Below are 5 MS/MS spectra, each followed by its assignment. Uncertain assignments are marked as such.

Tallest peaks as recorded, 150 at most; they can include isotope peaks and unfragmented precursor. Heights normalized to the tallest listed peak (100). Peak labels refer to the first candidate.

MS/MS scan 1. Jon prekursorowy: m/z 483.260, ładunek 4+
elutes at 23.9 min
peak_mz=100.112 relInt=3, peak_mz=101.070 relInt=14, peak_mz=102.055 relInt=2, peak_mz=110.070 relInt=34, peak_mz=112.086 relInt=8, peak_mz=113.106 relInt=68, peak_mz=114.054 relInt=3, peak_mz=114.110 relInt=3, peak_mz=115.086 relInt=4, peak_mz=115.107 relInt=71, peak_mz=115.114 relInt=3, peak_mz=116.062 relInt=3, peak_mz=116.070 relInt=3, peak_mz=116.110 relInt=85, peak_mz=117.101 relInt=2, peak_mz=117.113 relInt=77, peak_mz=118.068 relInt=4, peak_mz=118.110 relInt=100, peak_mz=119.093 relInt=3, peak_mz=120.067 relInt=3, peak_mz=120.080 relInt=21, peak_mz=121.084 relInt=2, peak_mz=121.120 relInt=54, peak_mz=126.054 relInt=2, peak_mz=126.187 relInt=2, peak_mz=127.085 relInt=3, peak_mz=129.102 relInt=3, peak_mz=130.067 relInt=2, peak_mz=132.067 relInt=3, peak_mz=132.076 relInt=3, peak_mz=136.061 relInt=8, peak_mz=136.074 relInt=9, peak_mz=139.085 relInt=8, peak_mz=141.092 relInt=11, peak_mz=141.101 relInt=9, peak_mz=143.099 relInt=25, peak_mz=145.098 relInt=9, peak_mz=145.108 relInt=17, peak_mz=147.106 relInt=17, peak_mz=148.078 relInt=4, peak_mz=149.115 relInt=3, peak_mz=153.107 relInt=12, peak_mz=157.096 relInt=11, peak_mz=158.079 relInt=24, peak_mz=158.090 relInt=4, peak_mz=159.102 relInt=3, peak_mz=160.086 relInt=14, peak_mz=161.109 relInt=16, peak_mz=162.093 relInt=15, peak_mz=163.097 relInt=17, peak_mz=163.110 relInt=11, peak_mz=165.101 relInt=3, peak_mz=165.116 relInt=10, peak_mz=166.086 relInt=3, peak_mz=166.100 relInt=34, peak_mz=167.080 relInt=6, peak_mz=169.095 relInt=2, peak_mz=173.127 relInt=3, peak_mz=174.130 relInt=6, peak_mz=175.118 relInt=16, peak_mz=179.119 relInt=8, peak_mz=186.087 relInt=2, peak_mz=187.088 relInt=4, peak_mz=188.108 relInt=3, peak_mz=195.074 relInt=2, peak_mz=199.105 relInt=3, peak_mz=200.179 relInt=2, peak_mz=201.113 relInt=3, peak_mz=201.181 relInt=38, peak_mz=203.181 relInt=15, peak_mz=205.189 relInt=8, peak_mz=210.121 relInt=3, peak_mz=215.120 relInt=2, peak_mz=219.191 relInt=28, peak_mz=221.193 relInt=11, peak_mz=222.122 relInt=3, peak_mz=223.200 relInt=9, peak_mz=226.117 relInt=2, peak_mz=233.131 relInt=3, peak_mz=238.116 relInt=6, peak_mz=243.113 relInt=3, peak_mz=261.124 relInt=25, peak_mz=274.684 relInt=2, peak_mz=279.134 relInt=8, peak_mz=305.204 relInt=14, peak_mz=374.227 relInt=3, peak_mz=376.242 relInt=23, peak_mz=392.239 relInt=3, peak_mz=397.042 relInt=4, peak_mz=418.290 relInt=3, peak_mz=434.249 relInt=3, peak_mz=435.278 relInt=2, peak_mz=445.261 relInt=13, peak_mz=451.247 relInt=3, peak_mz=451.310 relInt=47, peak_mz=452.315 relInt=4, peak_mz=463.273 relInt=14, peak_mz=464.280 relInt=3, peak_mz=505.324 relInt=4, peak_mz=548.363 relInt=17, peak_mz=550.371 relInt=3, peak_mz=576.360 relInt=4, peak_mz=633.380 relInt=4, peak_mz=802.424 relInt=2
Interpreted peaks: immonium Q = 101.070, reporter ion = 113.106, reporter ion = 114.110, reporter ion = 115.107, reporter ion = 115.114, reporter ion = 116.110, reporter ion = 117.101, reporter ion = 117.113, reporter ion = 118.110, reporter ion = 121.120, y2^2 = 274.684, tag ion = 305.204, b1 = 376.242, a2 = 435.278, b2-18 = 445.261, y1 = 451.310, y1 isotope = 452.315, b2 = 463.273, b2 isotope = 464.280, y2 = 548.363, b3 = 576.360, b4 = 633.380
Putative IDs:
1. (+304.21)-ASIGGQAS(+79.97)PAASPK(+304.21) [uncertain]
2. (+304.21)-ASIGGQASPAAS(+79.97)PK(+304.21) [uncertain]
Source protein: Otefin (Ote, P20240)

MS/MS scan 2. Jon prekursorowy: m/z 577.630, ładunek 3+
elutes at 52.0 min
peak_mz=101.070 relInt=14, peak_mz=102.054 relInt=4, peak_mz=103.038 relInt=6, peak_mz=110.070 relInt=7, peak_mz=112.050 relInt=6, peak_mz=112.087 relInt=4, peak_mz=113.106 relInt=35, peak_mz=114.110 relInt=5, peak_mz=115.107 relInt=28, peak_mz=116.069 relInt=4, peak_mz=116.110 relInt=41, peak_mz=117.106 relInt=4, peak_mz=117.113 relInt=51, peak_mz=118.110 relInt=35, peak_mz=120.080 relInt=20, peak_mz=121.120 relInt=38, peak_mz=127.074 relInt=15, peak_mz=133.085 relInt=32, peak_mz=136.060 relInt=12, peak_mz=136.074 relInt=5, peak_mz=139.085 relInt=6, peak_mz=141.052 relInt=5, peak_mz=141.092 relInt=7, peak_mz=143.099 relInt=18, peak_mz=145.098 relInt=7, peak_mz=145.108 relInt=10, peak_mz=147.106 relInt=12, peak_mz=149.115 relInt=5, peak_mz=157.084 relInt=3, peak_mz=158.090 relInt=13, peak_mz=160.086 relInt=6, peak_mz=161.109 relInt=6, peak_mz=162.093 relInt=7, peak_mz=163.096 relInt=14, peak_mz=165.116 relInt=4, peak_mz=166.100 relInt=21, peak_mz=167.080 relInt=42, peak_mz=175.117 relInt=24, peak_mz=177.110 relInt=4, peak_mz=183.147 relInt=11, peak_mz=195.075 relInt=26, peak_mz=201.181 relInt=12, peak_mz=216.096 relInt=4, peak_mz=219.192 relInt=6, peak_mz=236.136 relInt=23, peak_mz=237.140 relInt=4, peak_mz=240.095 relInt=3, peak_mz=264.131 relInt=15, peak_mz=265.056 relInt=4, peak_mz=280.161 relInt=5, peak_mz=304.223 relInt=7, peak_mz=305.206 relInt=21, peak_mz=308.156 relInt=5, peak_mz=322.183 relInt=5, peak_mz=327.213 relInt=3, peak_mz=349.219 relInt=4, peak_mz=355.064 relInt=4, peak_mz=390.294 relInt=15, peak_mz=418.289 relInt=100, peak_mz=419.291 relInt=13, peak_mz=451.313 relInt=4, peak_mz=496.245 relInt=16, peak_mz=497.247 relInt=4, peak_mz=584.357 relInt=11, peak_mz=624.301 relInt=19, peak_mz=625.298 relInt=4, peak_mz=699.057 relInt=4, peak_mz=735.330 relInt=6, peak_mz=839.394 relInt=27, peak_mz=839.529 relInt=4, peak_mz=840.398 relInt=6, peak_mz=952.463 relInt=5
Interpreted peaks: immonium Q = 101.070, immonium R-17 = 112.087, reporter ion = 113.106, reporter ion = 114.110, reporter ion = 115.107, reporter ion = 116.110, reporter ion = 117.106, reporter ion = 117.113, reporter ion = 118.110, reporter ion = 121.120, y1-17 = 158.090, y1 = 175.117, tag ion = 305.206, y2 = 322.183, a1 = 390.294, b1 = 418.289, b1 isotope = 419.291, y4 = 496.245, y4 isotope = 497.247, b3-98 = 584.357, y5 = 624.301, y6-17 = 735.330, y7 = 839.394, y7 isotope = 840.398, y8 = 952.463
Putative IDs:
1. (+304.21)-LPS(+79.97)PLSQQSSFR [secure]
PTMs: an iTRAQ 8-plex tag on the N-terminus and phosphorylation on S3 | Theoretical neutral mass: 1729.8707 Da | Backbone bonds with an ion: 7 of 11 | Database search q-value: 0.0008 | Order not fixed by the main ion series: P2-P4, S6-Q7

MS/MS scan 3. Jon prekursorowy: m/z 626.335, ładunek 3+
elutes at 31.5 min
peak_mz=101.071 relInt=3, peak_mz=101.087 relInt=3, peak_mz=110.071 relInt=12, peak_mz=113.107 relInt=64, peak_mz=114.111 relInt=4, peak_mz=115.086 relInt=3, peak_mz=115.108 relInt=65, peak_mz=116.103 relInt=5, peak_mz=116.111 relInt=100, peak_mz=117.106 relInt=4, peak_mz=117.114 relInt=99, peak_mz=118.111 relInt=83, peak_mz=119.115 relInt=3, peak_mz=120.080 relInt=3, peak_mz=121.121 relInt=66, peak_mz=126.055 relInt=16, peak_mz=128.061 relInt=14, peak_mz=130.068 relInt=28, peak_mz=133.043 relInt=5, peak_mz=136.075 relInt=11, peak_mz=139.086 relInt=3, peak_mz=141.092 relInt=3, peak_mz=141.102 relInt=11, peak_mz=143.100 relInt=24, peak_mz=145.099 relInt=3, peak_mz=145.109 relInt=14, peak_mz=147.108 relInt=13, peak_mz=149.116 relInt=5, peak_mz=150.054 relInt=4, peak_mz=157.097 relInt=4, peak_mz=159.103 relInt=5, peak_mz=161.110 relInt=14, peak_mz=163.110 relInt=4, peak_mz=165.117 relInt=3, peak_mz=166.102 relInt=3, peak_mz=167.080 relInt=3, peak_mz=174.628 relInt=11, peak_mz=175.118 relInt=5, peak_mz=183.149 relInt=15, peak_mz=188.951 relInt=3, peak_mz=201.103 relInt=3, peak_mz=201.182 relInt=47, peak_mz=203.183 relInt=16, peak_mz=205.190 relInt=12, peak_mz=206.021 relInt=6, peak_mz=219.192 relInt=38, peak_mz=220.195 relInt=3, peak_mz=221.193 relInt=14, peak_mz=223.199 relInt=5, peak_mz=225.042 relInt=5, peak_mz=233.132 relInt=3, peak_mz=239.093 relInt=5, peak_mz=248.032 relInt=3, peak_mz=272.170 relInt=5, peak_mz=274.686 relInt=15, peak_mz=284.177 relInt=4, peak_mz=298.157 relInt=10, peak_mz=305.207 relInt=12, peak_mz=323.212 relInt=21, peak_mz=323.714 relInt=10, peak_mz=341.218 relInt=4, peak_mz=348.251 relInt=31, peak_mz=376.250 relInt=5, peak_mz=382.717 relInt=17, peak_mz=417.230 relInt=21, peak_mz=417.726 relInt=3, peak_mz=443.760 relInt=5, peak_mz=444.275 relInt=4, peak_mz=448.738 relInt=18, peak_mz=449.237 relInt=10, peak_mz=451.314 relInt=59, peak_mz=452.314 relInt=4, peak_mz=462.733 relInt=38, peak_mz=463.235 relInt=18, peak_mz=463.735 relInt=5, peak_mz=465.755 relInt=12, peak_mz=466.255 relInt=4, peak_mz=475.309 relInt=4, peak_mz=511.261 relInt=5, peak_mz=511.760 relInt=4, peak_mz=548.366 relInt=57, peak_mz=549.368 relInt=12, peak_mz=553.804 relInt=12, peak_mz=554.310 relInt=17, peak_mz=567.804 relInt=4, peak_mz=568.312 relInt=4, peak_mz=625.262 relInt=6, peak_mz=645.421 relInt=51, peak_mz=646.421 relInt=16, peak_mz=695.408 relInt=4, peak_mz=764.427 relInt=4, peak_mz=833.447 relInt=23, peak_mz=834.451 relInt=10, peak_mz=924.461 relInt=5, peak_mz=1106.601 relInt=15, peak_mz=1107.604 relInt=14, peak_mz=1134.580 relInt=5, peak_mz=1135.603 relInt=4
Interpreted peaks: reporter ion = 113.107, reporter ion = 114.111, reporter ion = 115.108, reporter ion = 116.103, reporter ion = 116.111, reporter ion = 117.106, reporter ion = 117.114, reporter ion = 118.111, reporter ion = 119.115, reporter ion = 121.121, immonium C(cam) = 133.043, immonium Y = 136.075, y2^2 = 274.686, tag ion = 305.207, y3^2 = 323.212, y3^2 isotope = 323.714, b4-98^2 = 382.717, y1 = 451.314, y1 isotope = 452.314, b5-98^2 = 462.733, b5-98^2 isotope = 463.235, b5-98^2 2nd isotope = 463.735, b6-98^2 = 511.261, b6-98^2 isotope = 511.760, y2 = 548.366, y2 isotope = 549.368, b7-98^2 = 567.804, y3 = 645.421, y3 isotope = 646.421, b3 = 695.408, b4-98 = 764.427, b5-98 = 924.461
Putative IDs:
1. (+304.21)-RAYS(+79.97)C(+57.02)PLPPK(+304.21) [secure]
PTMs: an iTRAQ 8-plex tag on the N-terminus, phosphorylation on S4, carbamidomethylation on C5 and an iTRAQ 8-plex tag on K10 | Theoretical neutral mass: 1875.9892 Da | Backbone bonds with an ion: 4 of 9 | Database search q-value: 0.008 | Source protein: Calreticulin (Dmel\CG1924, Q9I7S9) | Order not fixed by the main ion series: R1-Y3, S4-L7

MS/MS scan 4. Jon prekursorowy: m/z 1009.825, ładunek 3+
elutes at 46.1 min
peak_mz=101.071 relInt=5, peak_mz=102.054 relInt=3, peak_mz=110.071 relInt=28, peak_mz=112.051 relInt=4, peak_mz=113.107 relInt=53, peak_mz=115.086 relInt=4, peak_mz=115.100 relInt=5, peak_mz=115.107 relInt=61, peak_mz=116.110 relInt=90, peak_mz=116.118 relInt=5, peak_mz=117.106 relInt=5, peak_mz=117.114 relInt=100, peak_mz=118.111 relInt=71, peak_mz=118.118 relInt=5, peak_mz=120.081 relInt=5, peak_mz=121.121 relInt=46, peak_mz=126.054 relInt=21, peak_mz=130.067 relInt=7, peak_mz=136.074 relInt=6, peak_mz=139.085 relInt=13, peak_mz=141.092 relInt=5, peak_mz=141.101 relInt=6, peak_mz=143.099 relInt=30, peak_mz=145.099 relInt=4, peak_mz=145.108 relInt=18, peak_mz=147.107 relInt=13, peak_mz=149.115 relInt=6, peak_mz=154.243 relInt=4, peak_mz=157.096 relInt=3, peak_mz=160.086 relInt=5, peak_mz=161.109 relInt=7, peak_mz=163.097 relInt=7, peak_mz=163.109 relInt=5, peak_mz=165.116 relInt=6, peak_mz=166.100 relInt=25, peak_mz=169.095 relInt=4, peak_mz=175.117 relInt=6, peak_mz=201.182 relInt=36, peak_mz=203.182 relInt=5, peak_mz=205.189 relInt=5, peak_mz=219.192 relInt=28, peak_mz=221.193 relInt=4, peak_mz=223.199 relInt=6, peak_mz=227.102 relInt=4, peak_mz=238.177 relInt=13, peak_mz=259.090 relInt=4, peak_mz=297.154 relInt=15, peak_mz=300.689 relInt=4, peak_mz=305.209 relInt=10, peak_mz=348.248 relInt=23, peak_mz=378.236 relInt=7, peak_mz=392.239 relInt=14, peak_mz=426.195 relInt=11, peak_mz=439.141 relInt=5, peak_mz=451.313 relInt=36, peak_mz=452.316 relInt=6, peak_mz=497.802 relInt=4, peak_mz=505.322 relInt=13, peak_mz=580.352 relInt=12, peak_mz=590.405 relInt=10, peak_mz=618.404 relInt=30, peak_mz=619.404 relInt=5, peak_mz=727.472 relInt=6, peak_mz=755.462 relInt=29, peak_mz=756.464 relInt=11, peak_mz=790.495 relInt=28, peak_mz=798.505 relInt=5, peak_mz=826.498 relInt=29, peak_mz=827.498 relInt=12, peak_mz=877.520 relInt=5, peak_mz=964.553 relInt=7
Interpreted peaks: immonium Q = 101.071, immonium E = 102.054, immonium H = 110.071, reporter ion = 113.107, reporter ion = 115.107, reporter ion = 116.110, reporter ion = 116.118, reporter ion = 117.106, reporter ion = 117.114, reporter ion = 118.111, reporter ion = 118.118, reporter ion = 121.121, PAQ internal = 297.154, tag ion = 305.209, b4^2 = 378.236, b1 = 392.239, PAQE internal = 426.195, y1 = 451.313, y1 isotope = 452.316, b7^2 = 497.802, b2 = 505.322, y2 = 580.352, a3 = 590.405, b3 = 618.404, b3 isotope = 619.404, a4 = 727.472, b4 = 755.462, b4 isotope = 756.464, y4 = 790.495, a5 = 798.505, b5 = 826.498, b5 isotope = 827.498, y5 = 877.520, y6 = 964.553
Putative IDs:
1. (+304.21)-SLLHAPAQEET(+79.97)DEEESSPLEK(+304.21) [favoured]
2. (+304.21)-SLLHAPAQEETDEEES(+79.97)SPLEK(+304.21) [outside chance]
Source protein: GH25257p (Dmel\CG6470, Q9VWT2)

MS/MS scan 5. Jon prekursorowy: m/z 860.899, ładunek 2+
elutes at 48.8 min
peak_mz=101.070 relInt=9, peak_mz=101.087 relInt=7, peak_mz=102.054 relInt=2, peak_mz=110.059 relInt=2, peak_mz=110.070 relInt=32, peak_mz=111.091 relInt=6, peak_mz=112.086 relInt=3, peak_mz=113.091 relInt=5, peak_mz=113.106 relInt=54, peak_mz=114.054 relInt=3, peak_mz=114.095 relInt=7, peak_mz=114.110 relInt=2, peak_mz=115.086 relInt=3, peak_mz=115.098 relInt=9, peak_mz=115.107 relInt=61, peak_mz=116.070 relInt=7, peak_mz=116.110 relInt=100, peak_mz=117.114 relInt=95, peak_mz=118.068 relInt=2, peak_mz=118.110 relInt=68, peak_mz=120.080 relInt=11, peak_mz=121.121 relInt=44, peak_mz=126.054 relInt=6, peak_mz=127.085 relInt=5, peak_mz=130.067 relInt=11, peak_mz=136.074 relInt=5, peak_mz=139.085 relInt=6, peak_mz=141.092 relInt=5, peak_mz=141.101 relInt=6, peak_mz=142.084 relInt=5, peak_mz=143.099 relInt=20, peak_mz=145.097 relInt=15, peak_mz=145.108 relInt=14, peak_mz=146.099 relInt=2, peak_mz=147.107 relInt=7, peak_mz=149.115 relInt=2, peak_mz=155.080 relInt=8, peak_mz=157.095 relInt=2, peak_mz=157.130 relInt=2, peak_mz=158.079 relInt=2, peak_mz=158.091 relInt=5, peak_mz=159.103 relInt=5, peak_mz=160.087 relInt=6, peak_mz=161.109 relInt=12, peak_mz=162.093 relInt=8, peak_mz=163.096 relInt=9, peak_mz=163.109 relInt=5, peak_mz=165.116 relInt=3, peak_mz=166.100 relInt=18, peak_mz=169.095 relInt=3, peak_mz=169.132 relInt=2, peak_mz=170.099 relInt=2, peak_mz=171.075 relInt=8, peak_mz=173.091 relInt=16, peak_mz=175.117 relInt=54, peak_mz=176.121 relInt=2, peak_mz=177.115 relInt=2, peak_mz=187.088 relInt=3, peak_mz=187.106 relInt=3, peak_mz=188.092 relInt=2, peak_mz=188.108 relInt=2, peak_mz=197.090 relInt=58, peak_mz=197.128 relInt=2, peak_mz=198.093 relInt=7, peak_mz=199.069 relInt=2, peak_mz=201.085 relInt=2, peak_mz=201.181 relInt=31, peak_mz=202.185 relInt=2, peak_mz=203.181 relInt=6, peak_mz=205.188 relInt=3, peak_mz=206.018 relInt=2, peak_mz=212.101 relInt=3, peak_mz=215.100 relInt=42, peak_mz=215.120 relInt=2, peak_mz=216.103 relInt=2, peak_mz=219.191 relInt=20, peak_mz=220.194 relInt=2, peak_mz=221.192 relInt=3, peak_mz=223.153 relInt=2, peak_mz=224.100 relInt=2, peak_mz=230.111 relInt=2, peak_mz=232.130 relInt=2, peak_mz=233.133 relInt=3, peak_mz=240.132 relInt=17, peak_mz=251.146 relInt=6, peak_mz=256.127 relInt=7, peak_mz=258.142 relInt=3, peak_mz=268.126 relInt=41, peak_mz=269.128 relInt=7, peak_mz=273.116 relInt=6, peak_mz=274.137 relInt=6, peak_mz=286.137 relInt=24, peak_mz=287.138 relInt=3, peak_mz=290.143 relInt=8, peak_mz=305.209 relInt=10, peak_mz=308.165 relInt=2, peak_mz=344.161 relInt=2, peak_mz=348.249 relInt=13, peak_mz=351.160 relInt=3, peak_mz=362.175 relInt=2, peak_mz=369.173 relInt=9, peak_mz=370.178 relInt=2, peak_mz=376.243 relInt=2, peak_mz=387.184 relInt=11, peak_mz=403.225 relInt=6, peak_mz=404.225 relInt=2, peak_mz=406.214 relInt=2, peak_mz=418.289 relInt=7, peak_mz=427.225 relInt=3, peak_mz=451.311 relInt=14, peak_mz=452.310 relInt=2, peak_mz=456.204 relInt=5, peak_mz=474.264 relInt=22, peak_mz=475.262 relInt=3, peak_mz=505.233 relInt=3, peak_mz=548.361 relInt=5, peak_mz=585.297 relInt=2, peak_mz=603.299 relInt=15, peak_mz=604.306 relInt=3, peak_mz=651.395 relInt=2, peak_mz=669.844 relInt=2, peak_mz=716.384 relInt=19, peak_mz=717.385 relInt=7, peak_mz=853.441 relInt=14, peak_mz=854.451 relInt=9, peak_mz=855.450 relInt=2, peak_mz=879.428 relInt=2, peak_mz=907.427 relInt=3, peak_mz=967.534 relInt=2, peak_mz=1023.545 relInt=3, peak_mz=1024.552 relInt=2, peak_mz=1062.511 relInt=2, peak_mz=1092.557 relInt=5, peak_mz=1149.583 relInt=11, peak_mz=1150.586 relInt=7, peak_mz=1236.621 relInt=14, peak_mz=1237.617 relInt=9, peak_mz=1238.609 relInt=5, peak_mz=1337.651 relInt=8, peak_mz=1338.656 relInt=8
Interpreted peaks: immonium E = 102.054, immonium H = 110.070, immonium R-17 = 112.086, reporter ion = 113.106, reporter ion = 114.110, reporter ion = 115.107, reporter ion = 116.110, reporter ion = 117.114, reporter ion = 118.110, reporter ion = 121.121, TA-28 internal = 145.097, TA-28 internal isotope = 146.099, TA-18 internal = 155.080, y1-17 = 158.091, TA internal = 173.091, y1 = 175.117, y1 isotope = 176.121, a2 = 187.106, b2-18 = 197.090, b2-18 isotope = 198.093, EA internal = 201.085, b2 = 215.100, b2 isotope = 216.103, LH-28 internal = 223.153, LH internal = 251.146, TAT-18 internal = 256.127, a3 = 258.142, b3-18 = 268.126, b3-18 isotope = 269.128, y2-17 = 273.116, TAT internal = 274.137, b3 = 286.137, b3 isotope = 287.138, y2 = 290.143, b4-18 = 369.173, b4-18 isotope = 370.178, b4 = 387.184, y3 = 403.225, y3 isotope = 404.225, b5-18 = 456.204, y4 = 474.264, y5-18 = 585.297, y5 = 603.299, y5 isotope = 604.306, y6 = 716.384, y6 isotope = 717.385, y7 = 853.441, y7 isotope = 854.451, y7 2nd isotope = 855.450, b10-98 = 907.427, y9 = 1023.545, y9 isotope = 1024.552, y10-98 = 1092.557, y11-98 = 1149.583, y11-98 isotope = 1150.586, y12-98 = 1236.621, y12-98 isotope = 1237.617, y13-98 = 1337.651, y13-98 isotope = 1338.656
Putative IDs:
1. (+42.01)-ATATSGS(+79.97)GLHLEAIDR [probable]
2. (+42.01)-ATATS(+79.97)GSGLHLEAIDR [outside chance]
PTMs: acetylation on the N-terminus and phosphorylation on S7 | Theoretical neutral mass: 1719.7829 Da | Backbone bonds with an ion: 11 of 15 | Order not fixed by the main ion series: A1-T2, S5-S7, G8-L9

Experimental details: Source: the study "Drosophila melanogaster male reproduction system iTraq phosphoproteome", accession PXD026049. The sample comes from Drosophila melanogaster. The study asks how Wolbachia (wMel) infection changes the phosphoproteome of the male reproductive system of Drosophila melanogaster, in relation to spermatogenesis. Male reproductive systems from Wolbachia-infected flies and uninfected (Wolbachia-free) flies were compared in three biological replicates each using iTRAQ labelling and phosphopeptide enrichment. Male reproductive systems (testis, accessory gland, ejaculatory duct and bulb) dissected; proteins extracted, digested, iTRAQ-labelled, phosphopeptides enriched with TiO2; LC-MS/MS on Q Exactive HF. Sample details: material: male reproductive system (testis, accessory gland, ejaculatory duct, ejaculatory bulb); extract: TiO2 phosphopeptide enrichment; mixed conditions: Wolbachia wMel-infected and uninfected males, 3 replicates each. Protease: trypsin. Fragmentation was carried out by HCD, with Q Exactive HF as the instrument.